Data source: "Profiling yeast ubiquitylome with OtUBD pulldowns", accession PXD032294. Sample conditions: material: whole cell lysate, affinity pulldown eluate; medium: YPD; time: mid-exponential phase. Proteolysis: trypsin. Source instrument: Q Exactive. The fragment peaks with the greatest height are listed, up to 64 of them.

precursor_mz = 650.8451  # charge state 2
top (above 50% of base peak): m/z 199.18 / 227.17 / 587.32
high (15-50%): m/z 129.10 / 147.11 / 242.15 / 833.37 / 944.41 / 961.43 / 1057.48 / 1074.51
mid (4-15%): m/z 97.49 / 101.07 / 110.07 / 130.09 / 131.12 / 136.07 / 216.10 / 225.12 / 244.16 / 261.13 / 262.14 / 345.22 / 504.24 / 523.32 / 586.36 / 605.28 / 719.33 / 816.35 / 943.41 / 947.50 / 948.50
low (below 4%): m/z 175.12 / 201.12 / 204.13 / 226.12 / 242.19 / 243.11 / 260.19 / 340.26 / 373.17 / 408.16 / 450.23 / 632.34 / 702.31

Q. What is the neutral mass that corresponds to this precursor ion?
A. It comes to 1299.676 Da, via (m/z − 1.00728) × 2.

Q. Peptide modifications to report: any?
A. None to report.

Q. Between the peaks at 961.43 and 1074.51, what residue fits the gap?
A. The gap is 113.08, which matches leucine or isoleucine (L/I), residue mass 113.08.

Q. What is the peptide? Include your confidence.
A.
- LILQNNTNQDK (0.99)

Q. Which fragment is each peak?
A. 101.07: immonium Q | 129.10: y1-H2O | 130.09: y1-NH3 | 147.11: y1 | 199.18: a2 | 216.10: int NT | 227.17: b2 | 242.15: int LQ | 243.11: int QN | 262.14: y2 | 340.26: b3 | 373.17: y3-NH3 | 504.24: y4 | 605.28: y5 | 702.31: y6-NH3 | 719.33: y6 | 816.35: y7-NH3 | 833.37: y7 | 943.41: y8-H2O | 944.41: y8-NH3 | 961.43: y8 | 1057.48: y9-NH3 | 1074.51: y9

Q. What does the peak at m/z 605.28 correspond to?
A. Ion y5 is the peak at m/z 605.28: the last 5 residues (TNQDK), charge 1+.

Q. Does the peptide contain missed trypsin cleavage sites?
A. Missed cleavages: none.

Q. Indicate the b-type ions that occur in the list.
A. b2 and b3.